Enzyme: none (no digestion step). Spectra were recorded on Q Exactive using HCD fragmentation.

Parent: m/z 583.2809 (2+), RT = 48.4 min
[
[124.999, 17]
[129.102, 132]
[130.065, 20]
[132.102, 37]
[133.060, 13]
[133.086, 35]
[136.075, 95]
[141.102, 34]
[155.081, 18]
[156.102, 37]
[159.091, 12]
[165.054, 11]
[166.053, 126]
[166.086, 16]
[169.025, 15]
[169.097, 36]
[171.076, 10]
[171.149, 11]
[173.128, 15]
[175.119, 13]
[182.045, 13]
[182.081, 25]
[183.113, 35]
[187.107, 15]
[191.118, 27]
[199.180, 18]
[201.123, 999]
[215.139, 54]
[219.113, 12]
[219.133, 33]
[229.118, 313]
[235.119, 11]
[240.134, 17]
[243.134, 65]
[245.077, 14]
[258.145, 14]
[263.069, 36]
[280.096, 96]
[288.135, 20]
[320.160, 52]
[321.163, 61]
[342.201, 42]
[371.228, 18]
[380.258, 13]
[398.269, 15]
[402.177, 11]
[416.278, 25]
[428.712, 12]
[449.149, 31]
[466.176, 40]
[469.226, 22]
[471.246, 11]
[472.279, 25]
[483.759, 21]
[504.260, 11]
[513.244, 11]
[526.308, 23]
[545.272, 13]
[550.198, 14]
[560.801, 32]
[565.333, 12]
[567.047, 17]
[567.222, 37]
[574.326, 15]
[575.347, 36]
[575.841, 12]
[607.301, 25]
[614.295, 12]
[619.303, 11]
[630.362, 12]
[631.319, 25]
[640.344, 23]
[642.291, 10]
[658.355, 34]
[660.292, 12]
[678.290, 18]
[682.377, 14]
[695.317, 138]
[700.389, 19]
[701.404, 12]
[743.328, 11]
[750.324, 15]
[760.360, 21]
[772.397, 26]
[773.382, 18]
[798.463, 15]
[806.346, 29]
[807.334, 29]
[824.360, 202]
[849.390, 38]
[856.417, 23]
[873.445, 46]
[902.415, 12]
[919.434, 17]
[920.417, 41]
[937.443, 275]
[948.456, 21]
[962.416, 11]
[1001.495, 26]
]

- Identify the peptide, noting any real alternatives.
  DILEKTWNM[Oxidation] [99%]

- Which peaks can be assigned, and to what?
  201.123	a2
229.118	b2
937.443	y7
824.360	y6
695.317	y5
166.053	y1
280.096	y2
243.134	int LE
215.139	int LE-CO
873.445	y7-CH4SO
342.201	b3
920.417	y7-NH3
466.176	y3
567.222	y4
263.069	y2-NH3
449.149	y3-NH3
807.334	y6-NH3
806.346	y6-H2O
631.319	y5-CH4SO
472.279	int LEKT
469.226	y7²⁺
760.360	y6-CH4SO
288.135	int TW
700.389	b6
678.290	y5-NH3
371.228	int LEK
919.434	y7-H2O
240.134	int EK-H2O
682.377	b6-H2O
550.198	y4-NH3
258.145	int EK
545.272	int EKTW
159.091	Imm-W
402.177	y3-CH4SO
471.246	b4

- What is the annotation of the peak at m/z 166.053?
  The peak at m/z 166.053 is the ion y1, which here means the last residue (M), charge 1+.